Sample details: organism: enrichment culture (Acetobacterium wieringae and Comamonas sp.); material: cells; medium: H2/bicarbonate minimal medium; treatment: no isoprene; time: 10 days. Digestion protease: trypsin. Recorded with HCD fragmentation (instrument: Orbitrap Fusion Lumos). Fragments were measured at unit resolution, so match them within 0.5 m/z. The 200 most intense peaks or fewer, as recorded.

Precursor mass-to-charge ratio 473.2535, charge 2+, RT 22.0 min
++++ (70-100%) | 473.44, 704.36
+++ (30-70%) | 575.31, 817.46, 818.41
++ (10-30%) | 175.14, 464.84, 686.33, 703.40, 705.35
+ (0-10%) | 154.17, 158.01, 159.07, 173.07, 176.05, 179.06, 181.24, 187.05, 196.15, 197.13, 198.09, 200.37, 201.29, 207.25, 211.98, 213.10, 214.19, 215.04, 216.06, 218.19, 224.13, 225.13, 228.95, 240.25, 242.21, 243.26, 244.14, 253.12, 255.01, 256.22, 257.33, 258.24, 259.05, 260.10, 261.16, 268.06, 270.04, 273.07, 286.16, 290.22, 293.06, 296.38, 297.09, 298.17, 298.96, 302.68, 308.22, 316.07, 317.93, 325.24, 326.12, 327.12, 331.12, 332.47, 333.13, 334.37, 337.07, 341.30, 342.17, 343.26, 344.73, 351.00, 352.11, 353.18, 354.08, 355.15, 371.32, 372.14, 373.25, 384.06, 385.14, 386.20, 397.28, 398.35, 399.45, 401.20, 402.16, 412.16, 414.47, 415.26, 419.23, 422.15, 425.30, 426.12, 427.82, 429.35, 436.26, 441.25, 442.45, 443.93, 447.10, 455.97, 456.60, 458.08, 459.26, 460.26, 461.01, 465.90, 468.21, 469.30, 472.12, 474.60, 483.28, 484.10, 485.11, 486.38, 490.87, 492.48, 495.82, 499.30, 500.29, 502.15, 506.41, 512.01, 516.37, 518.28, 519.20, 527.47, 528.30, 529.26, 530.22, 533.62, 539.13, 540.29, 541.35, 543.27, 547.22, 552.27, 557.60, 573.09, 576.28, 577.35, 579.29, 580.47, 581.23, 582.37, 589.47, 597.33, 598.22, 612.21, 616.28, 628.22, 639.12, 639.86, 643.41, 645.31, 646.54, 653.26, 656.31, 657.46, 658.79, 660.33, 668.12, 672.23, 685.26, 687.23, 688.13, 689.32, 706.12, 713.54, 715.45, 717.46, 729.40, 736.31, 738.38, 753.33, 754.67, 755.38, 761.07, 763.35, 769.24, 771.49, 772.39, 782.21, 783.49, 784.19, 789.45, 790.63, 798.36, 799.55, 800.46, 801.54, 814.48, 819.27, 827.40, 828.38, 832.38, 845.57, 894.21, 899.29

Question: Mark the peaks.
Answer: 175.14 is y1, 290.22 is y2, 419.23 is y3, 518.28 is y4, 575.31 is y5, 704.36 is y6, 817.46 is y7, 242.21 is b2, 371.32 is b3, 527.47 is b5, 771.49 is b7, 686.33 is y6-H2O, 800.46 is y7-NH3, 224.13 is b2-H2O, 372.14 is b3 isotope, 576.28 is y5 isotope, 687.23 is y6-H2O isotope, 705.35 is y6 isotope, 801.54 is y7-NH3 isotope, 818.41 is y7 isotope

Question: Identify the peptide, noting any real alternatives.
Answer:
#1 KLEGVEDR	firm

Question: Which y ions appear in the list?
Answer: y1, y2, y3, y4, y5, y6 and y7.

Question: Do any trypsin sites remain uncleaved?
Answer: Missed after K1; count 1.